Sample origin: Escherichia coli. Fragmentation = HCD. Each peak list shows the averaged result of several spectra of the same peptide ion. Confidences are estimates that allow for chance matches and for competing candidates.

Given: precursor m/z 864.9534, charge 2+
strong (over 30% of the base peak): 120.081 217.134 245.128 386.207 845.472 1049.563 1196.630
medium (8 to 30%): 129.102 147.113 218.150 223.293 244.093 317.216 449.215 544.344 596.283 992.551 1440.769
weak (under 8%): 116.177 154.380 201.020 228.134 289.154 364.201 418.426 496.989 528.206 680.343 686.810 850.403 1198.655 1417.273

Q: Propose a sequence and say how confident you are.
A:
- (+27.99)-LFPFFGFTAENIVAK - 99%

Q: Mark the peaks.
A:
217.134 → int(FP-CO)
245.128 → int(FP)
120.081 → immonium F
1196.630 → y11
386.207 → b3
1049.563 → y10
845.472 → y8
218.150 → y2
147.113 → y1
129.102 → y1-H2O
317.216 → y3
449.215 → int(PFFG)
596.283 → int(PFFGF)
244.093 → int(EN)
544.344 → y5
289.154 → b2
364.201 → y7-NH3²⁺
680.343 → b5
228.134 → int(NI)

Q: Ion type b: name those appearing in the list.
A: b2, b3 and b5.